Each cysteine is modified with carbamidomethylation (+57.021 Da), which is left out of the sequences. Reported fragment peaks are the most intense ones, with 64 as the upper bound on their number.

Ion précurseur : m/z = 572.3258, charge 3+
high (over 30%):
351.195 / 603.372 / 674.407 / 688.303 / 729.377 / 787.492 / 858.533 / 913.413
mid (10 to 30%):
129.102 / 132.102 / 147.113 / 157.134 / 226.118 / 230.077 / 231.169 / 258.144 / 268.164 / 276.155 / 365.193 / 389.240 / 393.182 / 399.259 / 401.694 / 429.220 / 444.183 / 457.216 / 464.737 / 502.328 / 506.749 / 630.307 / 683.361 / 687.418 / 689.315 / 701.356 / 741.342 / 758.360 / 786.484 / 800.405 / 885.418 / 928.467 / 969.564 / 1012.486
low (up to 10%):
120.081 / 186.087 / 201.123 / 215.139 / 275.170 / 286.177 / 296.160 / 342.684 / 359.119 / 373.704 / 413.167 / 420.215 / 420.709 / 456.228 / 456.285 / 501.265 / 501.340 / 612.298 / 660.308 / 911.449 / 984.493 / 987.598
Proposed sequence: KKEDEVQAIATLIEK
Estimated probability: 0.99
Modified residues: none | Molecular formula: C75H131N19O26 | Matched intensity: 51% | Bonds covered: 12 of 14
Peak labels:
y6	674.407
y7	787.492
y8	858.533
y5	603.372
b6	729.377
b8	928.467
y3	389.240
y2	276.155
int. IAT-H2O	268.164
b5	630.307
y9-NH3	969.564
b8++	464.737
b2++	129.102
y1	147.113
y4	502.328
y2-H2O	258.144
b7++	429.220
int. IATL	399.259
b6++	365.193
int. IAT	286.177
b8-NH3++	456.228
b7-NH3++	420.709
b4	501.265
b8-NH3	911.449
b5-H2O	612.298
int. TL	215.139
b7-H2O++	420.215

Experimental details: The sample analysed here came from Homo sapiens. Recorded for this sample: run type: fraction series; strain: Hep3B; material: cells; health: hepatocellular carcinoma; method: Q Exactive, data-dependent LC-MS/MS; fraction: fraction 2. Fragmentation technique: HCD.